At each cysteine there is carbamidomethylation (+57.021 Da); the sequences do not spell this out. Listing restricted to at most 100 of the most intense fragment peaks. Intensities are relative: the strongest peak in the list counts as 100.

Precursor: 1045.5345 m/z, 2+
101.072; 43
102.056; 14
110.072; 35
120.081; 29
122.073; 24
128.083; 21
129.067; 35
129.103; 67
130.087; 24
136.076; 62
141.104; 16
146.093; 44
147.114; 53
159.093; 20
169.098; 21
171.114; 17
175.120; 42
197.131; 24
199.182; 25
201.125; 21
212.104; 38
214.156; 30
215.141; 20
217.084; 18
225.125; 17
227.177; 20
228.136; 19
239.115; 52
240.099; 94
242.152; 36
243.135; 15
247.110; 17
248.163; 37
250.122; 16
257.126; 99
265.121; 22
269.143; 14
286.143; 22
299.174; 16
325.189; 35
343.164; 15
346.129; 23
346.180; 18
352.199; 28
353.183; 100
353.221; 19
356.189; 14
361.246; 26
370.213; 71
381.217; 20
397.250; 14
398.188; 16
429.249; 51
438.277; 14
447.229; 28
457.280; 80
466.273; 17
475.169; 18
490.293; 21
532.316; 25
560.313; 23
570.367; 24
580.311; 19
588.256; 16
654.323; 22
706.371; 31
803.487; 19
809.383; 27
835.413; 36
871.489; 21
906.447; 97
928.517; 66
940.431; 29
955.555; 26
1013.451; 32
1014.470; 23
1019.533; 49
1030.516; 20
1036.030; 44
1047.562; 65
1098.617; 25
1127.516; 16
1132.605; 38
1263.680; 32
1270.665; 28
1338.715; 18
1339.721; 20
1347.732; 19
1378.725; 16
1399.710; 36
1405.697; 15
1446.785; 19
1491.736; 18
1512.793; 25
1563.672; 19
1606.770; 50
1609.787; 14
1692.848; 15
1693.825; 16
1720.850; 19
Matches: {"QQLIDNNMLIAESEELTK isolated at M+1": 0.90}
Molecular formula: C88H149N23O33S
Theoretical neutral mass: 2088.0409 Da
Matched intensity: 42%
Observed mass: 2089.054 Da (M+1 peak)
Identified fragments: 353.18 b3-NH3; 257.13 b2; 906.45 y8; 240.10 b2-NH3; 370.21 b3; 129.10 y1-H2O; 147.11 y1; 239.12 b2-H2O; 1606.77 y14; 1019.53 y9; 1036.03 precursor-H2O++; 101.07 a1; 1132.61 y10; 248.16 y2; 835.41 y7; 1263.68 y11; 706.37 y6; 940.43 b8-NH3; 352.20 b3-H2O; 809.38 b7-NH3; 361.25 y3; 130.09 y1-NH3; 346.13 internal ESE; 490.29 y4; 580.31 b5-H2O; 1491.74 y13; 475.17 internal ESEE; 466.27 b4-NH3; 343.16 internal IDN; 102.06 Imm-E

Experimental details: This one is from Candida albicans. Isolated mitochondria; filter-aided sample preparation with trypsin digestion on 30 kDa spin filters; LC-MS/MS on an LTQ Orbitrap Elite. Sample details: material: isolated mitochondria; extract: FASP trypsin digest. The peptides result from digestion with trypsin. Spectra were acquired by HCD fragmentation; the instrument was LTQ Orbitrap Elite.